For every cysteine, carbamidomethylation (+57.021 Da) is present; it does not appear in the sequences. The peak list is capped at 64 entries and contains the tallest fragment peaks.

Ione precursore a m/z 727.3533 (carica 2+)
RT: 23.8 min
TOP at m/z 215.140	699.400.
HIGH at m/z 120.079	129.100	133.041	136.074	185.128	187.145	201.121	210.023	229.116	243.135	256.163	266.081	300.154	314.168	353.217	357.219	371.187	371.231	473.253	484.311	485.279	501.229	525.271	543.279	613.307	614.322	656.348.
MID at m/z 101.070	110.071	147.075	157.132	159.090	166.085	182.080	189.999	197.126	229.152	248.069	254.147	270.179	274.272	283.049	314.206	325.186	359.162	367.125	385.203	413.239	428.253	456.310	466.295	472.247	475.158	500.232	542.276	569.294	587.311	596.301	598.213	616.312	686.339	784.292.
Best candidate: TLVGIVSWGSSTCS
Est. probability: 99%
Modifications: only the fixed ones
Chemical formula: C62H100N16O22S
From protein: Chymotrypsinogen A (P00766)
Location: 208-221
Taxon: Bos taurus
Residues the ladder does not order: T1-L2, V6-S7, G9-S11, C13-S14
Interpreted peaks: b2 at 215.140 | y2 at 266.081 | a2 at 187.145 | imm(C(cam)) at 133.041 | b5 at 484.311 | b4 at 371.231 | b4-H2O at 353.217 | int. LVG at 270.179 | imm(W) at 159.090 | b3 at 314.206 | y2-H2O at 248.069 | b5-H2O at 466.295 | y6 at 598.213 | y7 at 784.292 | y3 at 367.125 | b2-H2O at 197.126

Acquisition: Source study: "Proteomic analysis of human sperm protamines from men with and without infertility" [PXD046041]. The sample was sourced from Homo sapiens. Hypotonic sperm lysis, reduction/alkylation, HCl acid extraction and TCA precipitation of protamines; SDS-PAGE protamine 1/2 bands digested with trypsin, chymotrypsin or elastase; nanoLC C18 30 min gradient, Orbitrap Fusion Lumos data-dependent MS/MS. Sample details: material: sperm; extract: acid-extracted protamines, gel bands of protamine 1 and 2. Digest: chymotrypsin. Data acquired on Orbitrap Fusion Lumos.